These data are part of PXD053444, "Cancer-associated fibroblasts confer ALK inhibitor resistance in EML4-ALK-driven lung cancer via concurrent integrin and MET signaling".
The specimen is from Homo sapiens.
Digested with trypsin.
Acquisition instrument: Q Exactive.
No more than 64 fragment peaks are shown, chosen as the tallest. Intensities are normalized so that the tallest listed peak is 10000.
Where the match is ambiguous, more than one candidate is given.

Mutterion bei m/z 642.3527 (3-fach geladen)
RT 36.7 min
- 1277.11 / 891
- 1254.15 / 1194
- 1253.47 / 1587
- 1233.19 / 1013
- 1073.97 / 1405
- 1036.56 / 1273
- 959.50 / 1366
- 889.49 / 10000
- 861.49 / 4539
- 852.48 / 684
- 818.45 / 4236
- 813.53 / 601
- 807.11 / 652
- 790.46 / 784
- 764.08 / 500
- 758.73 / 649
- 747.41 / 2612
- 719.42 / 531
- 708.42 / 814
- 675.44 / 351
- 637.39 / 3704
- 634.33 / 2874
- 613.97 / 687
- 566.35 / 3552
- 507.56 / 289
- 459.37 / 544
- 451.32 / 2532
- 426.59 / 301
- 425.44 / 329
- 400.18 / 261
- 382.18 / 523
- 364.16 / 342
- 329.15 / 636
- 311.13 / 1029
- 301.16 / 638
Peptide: RSGVAYIAAPSGSAADK(+304.21)
ID confidence: 99%
Not ruled out: none
Mods: a TMTpro tag on K17 | Matched intensity: 74% | Bonds covered: 10 of 16 | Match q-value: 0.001 | Source protein: Bifunctional purine biosynthesis protein ATIC (ATIC, P31939) | Residues: 553-569 | Taxon: Homo sapiens | Precursor neutral mass: 1924.036 Da
Labelled peaks: 889.49: b9; 861.49: a9; 818.45: b8; 637.39: y3; 566.35: y2; 634.33: b6; 747.41: b7; 451.32: y1; 1036.56: y8; 708.42: y4; 790.46: a8; 852.48: y6; 301.16: b3; 329.15: PSGS internal; 719.42: a7; 400.18: PSGSA internal